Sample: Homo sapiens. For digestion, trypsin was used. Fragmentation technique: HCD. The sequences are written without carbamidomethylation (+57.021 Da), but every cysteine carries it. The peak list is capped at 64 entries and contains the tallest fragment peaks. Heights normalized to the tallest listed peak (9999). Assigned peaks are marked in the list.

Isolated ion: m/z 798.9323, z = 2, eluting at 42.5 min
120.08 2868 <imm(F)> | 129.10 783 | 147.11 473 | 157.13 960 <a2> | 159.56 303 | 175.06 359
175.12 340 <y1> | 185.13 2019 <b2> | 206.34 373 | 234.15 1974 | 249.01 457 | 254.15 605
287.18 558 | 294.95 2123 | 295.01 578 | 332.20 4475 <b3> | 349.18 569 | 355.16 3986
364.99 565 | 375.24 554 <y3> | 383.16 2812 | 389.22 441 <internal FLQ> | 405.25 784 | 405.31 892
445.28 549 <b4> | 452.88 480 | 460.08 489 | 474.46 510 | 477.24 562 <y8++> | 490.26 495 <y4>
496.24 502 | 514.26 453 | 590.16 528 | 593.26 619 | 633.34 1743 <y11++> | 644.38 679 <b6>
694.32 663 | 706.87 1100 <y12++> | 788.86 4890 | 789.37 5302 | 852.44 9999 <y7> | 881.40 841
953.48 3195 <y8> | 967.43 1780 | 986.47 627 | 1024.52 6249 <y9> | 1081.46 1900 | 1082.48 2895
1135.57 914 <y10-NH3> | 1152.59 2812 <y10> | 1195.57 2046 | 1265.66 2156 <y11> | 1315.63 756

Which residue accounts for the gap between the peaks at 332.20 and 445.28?
Spacing 113.08 -> leucine or isoleucine (L/I), residue mass 113.08.

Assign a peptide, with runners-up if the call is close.
ALFLQATPHQDISR (near certain, 99%)

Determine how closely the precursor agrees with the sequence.
We calculate m/z 798.9283, so the error is +5.0 ppm.